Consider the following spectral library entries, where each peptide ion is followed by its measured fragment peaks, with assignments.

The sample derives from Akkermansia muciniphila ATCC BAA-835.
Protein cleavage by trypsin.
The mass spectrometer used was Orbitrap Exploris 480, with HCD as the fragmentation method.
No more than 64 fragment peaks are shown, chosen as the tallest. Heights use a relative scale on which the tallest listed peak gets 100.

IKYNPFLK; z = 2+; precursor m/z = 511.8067
mz:909.518 int:21.7 = y7;
mz:876.493 int:1.8 = b7;
mz:791.414 int:1.2;
mz:781.423 int:79.8 = y6;
mz:763.413 int:6.9 = b6;
mz:746.386 int:1.7 = b6-NH3;
mz:735.413 int:1.3 = a6;
mz:650.325 int:2.0;
mz:635.318 int:4.1;
mz:633.295 int:1.0;
mz:618.374 int:10.1;
mz:607.325 int:1.7;
mz:601.339 int:1.3 = y5-NH3;
mz:600.352 int:1.2;
mz:522.234 int:5.0 = int(YNPF);
mz:519.289 int:1.5 = b4;
mz:505.208 int:1.5;
mz:504.317 int:30.6 = y4;
mz:503.291 int:1.4 = precursor-NH3(2+);
mz:494.237 int:3.7;
mz:486.310 int:1.2 = y4-H2O;
mz:472.257 int:2.1 = int(NPFL);
mz:455.263 int:32.1 = y7(2+);
mz:446.750 int:10.0 = y7-NH3(2+);
mz:434.203 int:1.6;
mz:407.265 int:1.8 = y3;
mz:405.250 int:2.8 = b3;
mz:389.179 int:1.1;
mz:375.167 int:2.1 = int(YNP);
mz:368.213 int:1.8;
mz:359.170 int:2.0 = int(NPF);
mz:358.212 int:5.5 = int(PFL);
mz:320.160 int:2.8;
mz:278.113 int:4.3 = int(YN);
mz:260.197 int:6.2 = y2;
mz:245.128 int:4.6 = int(PF);
mz:242.186 int:8.0 = b2;
mz:225.160 int:2.4 = b2-NH3;
mz:217.134 int:1.8 = int(PF-CO);
mz:197.165 int:1.9;
mz:147.113 int:9.0 = y1;
mz:136.076 int:1.3 = imm Y;
mz:130.086 int:5.0 = y1-NH3;
mz:129.102 int:100.0 = y1-H2O;
mz:120.081 int:1.9 = imm F
Conf.: 99%

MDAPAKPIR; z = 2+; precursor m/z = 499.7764
mz:926.516 int:18.1;
mz:867.503 int:20.0 = y8;
mz:863.509 int:14.1;
mz:845.509 int:4.0;
mz:812.522 int:11.5;
mz:789.456 int:14.6;
mz:752.478 int:17.9 = y7;
mz:699.433 int:26.8;
mz:698.429 int:11.7;
mz:692.895 int:5.0;
mz:692.383 int:7.5;
mz:683.392 int:5.7;
mz:681.441 int:66.2 = y6;
mz:675.417 int:5.8;
mz:656.869 int:13.9;
mz:648.369 int:3.2;
mz:606.348 int:6.6;
mz:584.389 int:22.7 = y5;
mz:574.368 int:3.5;
mz:571.338 int:100.0;
mz:570.336 int:71.5;
mz:554.317 int:4.3;
mz:553.324 int:4.5;
mz:520.808 int:3.3;
mz:520.309 int:3.2;
mz:513.353 int:14.2 = y4;
mz:496.309 int:4.5;
mz:490.775 int:8.8 = precursor-H2O(2+);
mz:487.305 int:3.1;
mz:463.763 int:16.7;
mz:434.256 int:10.4 = y8(2+);
mz:432.263 int:5.5;
mz:423.252 int:3.2;
mz:406.767 int:3.5;
mz:385.256 int:24.0 = y3;
mz:381.225 int:4.5;
mz:376.743 int:42.2 = y7(2+);
mz:368.231 int:4.2 = y3-NH3;
mz:350.222 int:9.4;
mz:341.224 int:61.4 = y6(2+);
mz:318.112 int:11.8 = b3;
mz:299.173 int:5.0;
mz:297.193 int:4.6 = int(PAK);
mz:271.178 int:3.2 = y2-NH3;
mz:254.151 int:4.5;
mz:247.074 int:34.7 = b2;
mz:242.187 int:9.7;
mz:219.081 int:7.5 = a2;
mz:213.161 int:3.9;
mz:201.070 int:4.4;
mz:200.140 int:3.8;
mz:186.087 int:57.6;
mz:185.165 int:3.7;
mz:185.128 int:7.8;
mz:175.119 int:17.5 = y1;
mz:173.092 int:3.5;
mz:169.097 int:6.6;
mz:169.061 int:10.5;
mz:157.134 int:13.2;
mz:141.103 int:4.5;
mz:141.067 int:4.3;
mz:129.102 int:55.2;
mz:110.071 int:8.7;
mz:104.053 int:16.3 = imm M
Conf.: 99%